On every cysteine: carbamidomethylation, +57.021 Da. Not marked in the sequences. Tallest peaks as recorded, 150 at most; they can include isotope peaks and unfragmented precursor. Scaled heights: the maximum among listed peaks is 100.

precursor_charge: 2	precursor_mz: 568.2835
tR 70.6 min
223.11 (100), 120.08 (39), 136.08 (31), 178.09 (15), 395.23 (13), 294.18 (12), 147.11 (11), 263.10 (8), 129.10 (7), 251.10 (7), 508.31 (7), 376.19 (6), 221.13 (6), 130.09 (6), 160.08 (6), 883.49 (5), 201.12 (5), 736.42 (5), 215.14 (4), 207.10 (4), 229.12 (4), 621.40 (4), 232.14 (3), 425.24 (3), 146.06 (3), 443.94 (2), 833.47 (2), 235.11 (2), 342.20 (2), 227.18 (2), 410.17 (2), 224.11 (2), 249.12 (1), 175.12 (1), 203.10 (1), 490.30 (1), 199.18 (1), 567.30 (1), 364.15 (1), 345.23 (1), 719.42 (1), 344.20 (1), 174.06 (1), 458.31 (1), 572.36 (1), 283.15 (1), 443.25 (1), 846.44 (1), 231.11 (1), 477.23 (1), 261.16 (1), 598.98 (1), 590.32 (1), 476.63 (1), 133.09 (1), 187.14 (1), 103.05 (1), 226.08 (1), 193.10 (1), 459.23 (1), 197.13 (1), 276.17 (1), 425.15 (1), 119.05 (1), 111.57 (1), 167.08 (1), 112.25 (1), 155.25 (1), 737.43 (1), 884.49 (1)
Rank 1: (ac)-MENFNLIGR
Match probability: 99%
Modified residues: acetylation on the N-terminus
Molecular formula: C49H78N14O15S
Monoisotopic mass: 1134.5492 Da
Intensity explained: 15%
Bonds covered: 8 of 8
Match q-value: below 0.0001
From protein: Alkyl hydroperoxide reductase C (ahpC, A0A0B7GXQ1)
Residues: 1-9
Order not fixed by the main ion series: none
What each peak is:
| m/z | ion |
|---|---|
| 120.08 | imm. F |
| 146.06 | a(1) |
| 174.06 | b(1) |
| 175.12 | y(1) |
| 232.14 | y(2) |
| 345.23 | y(3) |
| 458.31 | y(4) |
| 572.36 | y(5) |
| 719.42 | y(6) |
| 833.47 | y(7) |
Likely co-fragmented peptide: SYFDILTFK (2+, m/z 567.30): y(1) 147.11, b(2) 251.10, y(2) 294.18, y(3) 395.23, y(4) 508.31, y(5) 621.40, y(6) 736.42, y(7) 883.49

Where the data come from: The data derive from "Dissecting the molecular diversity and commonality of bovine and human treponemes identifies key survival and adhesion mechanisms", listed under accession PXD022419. The sample: material: cell pellet. Protein digestion was performed with trypsin. The spectra were recorded on Q Exactive.